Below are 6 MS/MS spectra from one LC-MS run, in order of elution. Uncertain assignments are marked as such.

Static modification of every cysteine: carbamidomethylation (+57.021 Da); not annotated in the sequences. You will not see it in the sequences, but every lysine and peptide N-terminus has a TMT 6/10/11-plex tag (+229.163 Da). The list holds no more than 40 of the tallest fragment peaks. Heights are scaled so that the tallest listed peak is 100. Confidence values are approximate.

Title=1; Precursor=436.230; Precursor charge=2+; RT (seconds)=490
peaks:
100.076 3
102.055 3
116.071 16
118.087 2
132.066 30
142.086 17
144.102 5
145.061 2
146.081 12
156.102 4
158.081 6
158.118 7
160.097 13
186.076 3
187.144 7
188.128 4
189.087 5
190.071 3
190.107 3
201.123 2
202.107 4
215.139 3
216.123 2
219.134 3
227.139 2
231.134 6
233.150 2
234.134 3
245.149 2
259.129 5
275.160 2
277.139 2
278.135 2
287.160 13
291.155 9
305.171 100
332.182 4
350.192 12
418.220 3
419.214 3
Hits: unknown

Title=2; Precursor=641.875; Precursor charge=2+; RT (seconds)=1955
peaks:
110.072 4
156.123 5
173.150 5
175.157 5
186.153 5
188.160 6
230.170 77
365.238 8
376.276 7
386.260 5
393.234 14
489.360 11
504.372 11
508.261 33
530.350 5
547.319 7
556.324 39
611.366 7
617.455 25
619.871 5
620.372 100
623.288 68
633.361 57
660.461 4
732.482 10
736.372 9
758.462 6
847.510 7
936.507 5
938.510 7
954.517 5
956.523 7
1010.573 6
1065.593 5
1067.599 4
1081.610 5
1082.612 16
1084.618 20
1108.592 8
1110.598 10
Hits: no peptide assigned

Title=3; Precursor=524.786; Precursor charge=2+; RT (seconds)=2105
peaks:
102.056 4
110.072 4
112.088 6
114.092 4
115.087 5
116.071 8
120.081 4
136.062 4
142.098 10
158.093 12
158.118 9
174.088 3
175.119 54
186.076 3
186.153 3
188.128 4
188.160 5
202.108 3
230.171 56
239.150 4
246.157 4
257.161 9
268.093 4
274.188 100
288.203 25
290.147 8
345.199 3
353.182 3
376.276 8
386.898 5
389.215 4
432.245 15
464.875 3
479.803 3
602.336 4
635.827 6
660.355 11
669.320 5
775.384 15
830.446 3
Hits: no peptide assigned

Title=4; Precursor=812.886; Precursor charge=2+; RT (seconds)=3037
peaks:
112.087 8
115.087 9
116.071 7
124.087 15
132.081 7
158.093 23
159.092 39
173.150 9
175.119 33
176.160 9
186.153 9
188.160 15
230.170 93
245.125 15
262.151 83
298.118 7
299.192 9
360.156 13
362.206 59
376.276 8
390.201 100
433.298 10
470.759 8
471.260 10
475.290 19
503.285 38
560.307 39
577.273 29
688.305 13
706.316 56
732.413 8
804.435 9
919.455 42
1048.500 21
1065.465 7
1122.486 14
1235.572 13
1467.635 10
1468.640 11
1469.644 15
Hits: {"CLGPFDEWESR": "99%"}
Interpreted peaks: R-NH3 immonium = 112.087, y1-NH3 = 158.093, W immonium = 159.092, y1 = 175.119, cleaved tag = 230.170, y2-NH3 = 245.125, y2 = 262.151, internal PFD = 360.156, a1 = 362.206, b1 = 390.201, a2 = 475.290, b2 = 503.285, b3 = 560.307, y4 = 577.273, y5-H2O = 688.305, y5 = 706.316, b5 = 804.435, b6 = 919.455, b7 = 1048.500, y8 = 1065.465, y9 = 1122.486, y10 = 1235.572

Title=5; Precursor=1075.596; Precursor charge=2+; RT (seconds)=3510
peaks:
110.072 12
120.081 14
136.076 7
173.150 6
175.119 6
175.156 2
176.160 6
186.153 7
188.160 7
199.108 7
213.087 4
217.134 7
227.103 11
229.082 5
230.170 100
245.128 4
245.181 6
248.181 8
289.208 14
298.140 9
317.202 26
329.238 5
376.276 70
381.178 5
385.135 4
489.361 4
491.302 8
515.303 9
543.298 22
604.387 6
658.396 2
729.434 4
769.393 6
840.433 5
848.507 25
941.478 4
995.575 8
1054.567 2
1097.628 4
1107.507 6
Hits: {"SPEPEATLTFPFLDK": "99%"}
Interpreted peaks: F immonium = 120.081, internal PE-CO = 199.108, internal FP-CO = 217.134, internal PE = 227.103, cleaved tag = 230.170, internal FP = 245.128, a1 = 289.208, internal PEA = 298.140, b1 = 317.202, y1 = 376.276, y2 = 491.302, a3 = 515.303, b3 = 543.298, y3 = 604.387, b5 = 769.393, b6 = 840.433, y5 = 848.507, b7 = 941.478, y6 = 995.575, b8 = 1054.567

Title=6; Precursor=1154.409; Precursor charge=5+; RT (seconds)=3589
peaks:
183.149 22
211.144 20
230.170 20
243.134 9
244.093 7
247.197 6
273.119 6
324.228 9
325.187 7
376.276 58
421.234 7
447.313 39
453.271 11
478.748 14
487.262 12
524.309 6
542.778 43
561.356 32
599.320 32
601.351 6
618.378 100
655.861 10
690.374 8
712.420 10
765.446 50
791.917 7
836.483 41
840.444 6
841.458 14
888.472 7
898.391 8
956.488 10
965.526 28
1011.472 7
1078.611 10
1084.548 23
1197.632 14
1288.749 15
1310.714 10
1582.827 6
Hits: no peptide assigned

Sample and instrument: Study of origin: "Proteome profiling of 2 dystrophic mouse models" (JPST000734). The analysed material came from Mus musculus. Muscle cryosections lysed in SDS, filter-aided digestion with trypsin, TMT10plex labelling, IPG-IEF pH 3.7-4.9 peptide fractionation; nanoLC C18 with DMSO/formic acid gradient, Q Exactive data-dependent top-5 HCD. Sample conditions: strain: C57BL/6 background; material: tibialis anterior muscle; health: mixed: healthy and Duchenne muscular dystrophy models; multiplexed genotypes: wild type, mdx, mdx52 (3 mice each); fraction: IEF fraction 27. Proteolysis was carried out with trypsin. Fragmentation: HCD; instrument: Q Exactive.